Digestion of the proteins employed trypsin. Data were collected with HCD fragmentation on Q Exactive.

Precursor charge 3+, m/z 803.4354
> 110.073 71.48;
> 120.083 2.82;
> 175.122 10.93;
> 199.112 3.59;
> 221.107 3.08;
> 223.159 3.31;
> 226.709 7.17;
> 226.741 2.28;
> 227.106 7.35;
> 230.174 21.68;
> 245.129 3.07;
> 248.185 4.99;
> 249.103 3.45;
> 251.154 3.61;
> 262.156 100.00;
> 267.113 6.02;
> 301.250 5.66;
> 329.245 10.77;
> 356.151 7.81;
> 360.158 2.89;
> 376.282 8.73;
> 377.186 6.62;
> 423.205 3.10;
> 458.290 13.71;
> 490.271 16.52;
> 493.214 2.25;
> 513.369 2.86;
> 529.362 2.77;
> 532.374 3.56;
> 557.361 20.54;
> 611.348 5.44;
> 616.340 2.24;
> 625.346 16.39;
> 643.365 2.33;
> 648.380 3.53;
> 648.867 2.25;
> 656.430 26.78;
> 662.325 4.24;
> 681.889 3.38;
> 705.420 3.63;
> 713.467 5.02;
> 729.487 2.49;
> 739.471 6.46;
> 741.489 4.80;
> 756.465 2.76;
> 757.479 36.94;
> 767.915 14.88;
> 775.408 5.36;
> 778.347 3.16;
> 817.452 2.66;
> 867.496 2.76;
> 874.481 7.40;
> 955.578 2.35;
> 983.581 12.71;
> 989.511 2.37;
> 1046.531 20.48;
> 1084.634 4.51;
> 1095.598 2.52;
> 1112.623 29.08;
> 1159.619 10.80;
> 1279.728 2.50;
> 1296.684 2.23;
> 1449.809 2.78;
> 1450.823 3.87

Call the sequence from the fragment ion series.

Precursor neutral mass is 2407.284 Da (m/z 803.4354, charge state 3+).

y ions, from the C-terminus, starting at water plus a proton (19.018):
y1 175.122: +156.104 = R
y2 262.156: +87.034 = S
y3 377.186: +115.030 = perhaps D
y4 490.271: +113.085 = L/I
y6 662.325: +172.054 = a gap that may be D + G (this step gives no order)
y7 775.408: +113.083 = L/I
y8 874.481: +99.073 = V
y9 989.511: +115.030 = D
y10 1046.531: +57.020 = G
y11 1159.619: +113.088 = L/I
y12 1296.684: +137.065 = H
The gap from the last y ion to the whole peptide (MH+) is 1111.61, which corresponds to an unassigned stretch

b series read N-terminus first; origin at a proton (1.007):
b1 329.245: +328.238 = V with the terminal +229.16
b2 458.290: +129.045 = E
b3 557.361: +99.071 = V
b4 656.430: +99.069 = V
b5 757.479: +101.049 = T
b7 983.581: +226.102 = a gap that may be E + P (this step gives no order)
b8 1112.623: +129.042 = E

The steps fix (tmt)-VEVVT[226.102 Da]EHLGDVL[172.054 Da]L[115.030 Da]SR, where a mass stands for residues that they leave open. Mass does not tell L from I, so L stands for either.

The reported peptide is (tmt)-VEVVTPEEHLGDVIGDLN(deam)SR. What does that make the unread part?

PE weighs 226.095, for the gap of 226.102.
GD weighs 172.048, for the gap of 172.054.
N(deam) weighs 115.027, for the gap of 115.030.
Whole peptide: calculated 2407.243 Da, measured 2407.284.

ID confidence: 0.99
Ion assignments: immonium H (110.073), y1 (175.122), int TP (199.112), int HL-CO (223.159), int PE (227.106), whole tag (230.174), y2-NH3 (245.129), int EH-H2O (249.103), int HL (251.154), y2 (262.156), int EH (267.113), a1 (301.250), b1 (329.245), int PEE (356.151), y3-NH3 (360.158), y3 (377.186), int HLGD (423.205), b2 (458.290), y4 (490.271), int PEEH (493.214), a3 (529.362), b3 (557.361), b9-H2O²⁺ (616.340), b9²⁺ (625.346), b4 (656.430), y6 (662.325), b10²⁺ (681.889), a5 (729.487), b5-H2O (739.471), b5 (757.479), b12²⁺ (767.915), y7 (775.408), b13²⁺ (817.452), y8 (874.481), a7 (955.578), b7 (983.581), y9 (989.511), y10 (1046.531), a8 (1084.634), b8 (1112.623), y11 (1159.619), y12 (1296.684)